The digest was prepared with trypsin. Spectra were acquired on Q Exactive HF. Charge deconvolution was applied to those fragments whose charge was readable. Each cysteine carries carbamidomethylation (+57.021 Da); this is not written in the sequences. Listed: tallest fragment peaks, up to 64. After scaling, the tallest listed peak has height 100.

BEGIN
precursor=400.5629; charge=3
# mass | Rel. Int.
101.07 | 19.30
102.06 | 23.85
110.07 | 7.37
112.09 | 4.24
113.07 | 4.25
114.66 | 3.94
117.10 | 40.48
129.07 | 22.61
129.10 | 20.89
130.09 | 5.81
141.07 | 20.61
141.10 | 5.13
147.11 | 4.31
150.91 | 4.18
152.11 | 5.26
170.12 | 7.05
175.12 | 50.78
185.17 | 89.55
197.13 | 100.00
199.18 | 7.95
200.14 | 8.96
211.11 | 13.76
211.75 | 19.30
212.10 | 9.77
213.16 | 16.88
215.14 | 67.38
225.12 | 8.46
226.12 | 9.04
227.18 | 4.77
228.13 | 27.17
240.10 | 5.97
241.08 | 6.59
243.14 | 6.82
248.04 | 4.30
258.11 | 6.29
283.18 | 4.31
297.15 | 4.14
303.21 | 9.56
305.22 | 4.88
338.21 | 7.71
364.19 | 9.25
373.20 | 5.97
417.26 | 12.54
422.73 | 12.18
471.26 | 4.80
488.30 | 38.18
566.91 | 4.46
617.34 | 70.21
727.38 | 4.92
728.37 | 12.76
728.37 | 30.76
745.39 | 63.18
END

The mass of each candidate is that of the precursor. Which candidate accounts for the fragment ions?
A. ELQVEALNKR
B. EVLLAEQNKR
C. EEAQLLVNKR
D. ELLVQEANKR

The answer is D.

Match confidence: very high
Marked peaks: 185.17 LV-CO internal | 617.34 y5 | 215.14 a2 | 745.39 y6 | 175.12 y1 | 488.30 y4 | 228.13 VQ internal | 102.06 a1 | 101.07 immonium Q | 213.16 LV internal | 728.37 y6-NH3 | 417.26 y3 | 422.73 y7 2+ | 303.21 y2 | 364.19 y6-H2O 2+ | 200.14 VQ-CO internal | 225.12 b2-H2O | 199.18 LL-CO internal | 338.21 b3-H2O | 243.14 b2 | 258.11 QE internal | 373.20 y6 2+ | 240.10 QE-H2O internal | 727.38 y6-H2O | 471.26 y4-NH3 | 227.18 LL internal | 112.09 immonium R-NH3